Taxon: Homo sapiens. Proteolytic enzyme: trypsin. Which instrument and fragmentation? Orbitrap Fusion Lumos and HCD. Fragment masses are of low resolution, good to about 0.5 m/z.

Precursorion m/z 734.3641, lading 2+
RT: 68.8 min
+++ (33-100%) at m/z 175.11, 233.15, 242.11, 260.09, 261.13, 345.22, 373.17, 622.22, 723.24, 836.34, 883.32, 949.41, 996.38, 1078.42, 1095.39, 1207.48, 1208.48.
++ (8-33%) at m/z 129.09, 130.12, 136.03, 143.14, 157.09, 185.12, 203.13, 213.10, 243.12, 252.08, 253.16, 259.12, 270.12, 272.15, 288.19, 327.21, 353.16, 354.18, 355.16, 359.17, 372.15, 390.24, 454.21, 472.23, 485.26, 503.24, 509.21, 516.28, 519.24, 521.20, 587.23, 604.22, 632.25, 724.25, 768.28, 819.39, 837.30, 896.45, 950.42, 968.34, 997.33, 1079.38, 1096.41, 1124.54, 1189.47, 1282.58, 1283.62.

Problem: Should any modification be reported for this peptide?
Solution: Negative.

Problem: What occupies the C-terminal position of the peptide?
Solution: Arginine, i.e. R.

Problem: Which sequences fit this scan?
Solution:
#1 FLEELLTTQCDR - high

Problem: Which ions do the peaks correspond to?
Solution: 175.11 [y1 +R], 521.20 [y4 +QCD], 622.22 [y5 +T], 723.24 [y6 +T], 836.34 [y7 +L], 949.41 [y8 +L], 1078.42 [y9 +E], 1207.48 [y10 +E], 261.13 [b2 +FL], 390.24 [b3 +E], 519.24 [b4 +E], 632.25 [b5 +L], 157.09 [y1-18], 272.15 [y2-18], 503.24 [y4-18], 1189.47 [y10-18], 372.15 [b3-18], 233.15 [a2], 724.25 [y6 iso1], 837.30 [y7 iso1], 950.42 [y8 iso1], 1079.38 [y9 iso1], 1208.48 [y10 iso1]

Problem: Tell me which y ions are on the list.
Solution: y1, y4, y5, y6, y7, y8, y9 and y10.

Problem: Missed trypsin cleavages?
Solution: Count: 0.

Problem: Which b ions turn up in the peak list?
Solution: b2, b3, b4 and b5.

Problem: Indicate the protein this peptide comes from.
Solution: Myosin regulatory light chain 11 (MYL11, Q96A32), residues 119 to 130.